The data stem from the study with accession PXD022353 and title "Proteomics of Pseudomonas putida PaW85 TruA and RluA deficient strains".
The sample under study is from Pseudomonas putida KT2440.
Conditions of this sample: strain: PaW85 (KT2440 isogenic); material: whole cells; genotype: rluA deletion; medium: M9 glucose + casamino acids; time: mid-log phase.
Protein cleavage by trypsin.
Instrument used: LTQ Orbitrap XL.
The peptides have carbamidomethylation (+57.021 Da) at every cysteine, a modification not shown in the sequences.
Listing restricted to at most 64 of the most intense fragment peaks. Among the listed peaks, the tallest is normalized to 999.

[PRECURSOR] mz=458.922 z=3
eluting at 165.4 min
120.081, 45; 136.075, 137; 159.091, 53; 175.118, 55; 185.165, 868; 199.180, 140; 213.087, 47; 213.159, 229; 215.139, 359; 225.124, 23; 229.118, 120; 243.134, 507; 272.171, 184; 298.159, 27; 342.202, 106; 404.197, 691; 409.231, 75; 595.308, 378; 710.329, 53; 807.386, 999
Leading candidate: LVELIPDWHPR, probability 0.50 / LVELLPDWHPR, probability 0.50
Mass alone cannot separate the I and L versions.
Neutral mass: 1373.744 Da
Annotated peaks (first sequence):
159.09	immonium W
175.12	y1
185.17	a2
213.09	internal-PD
213.16	b2
215.14	internal-EL-CO
225.12	internal-EL-H2O
229.12	internal-VE
243.13	internal-EL
272.17	y2
298.16	y4 2+
342.20	b3
404.20	y6 2+
409.23	y3
595.31	y4
710.33	y5
807.39	y6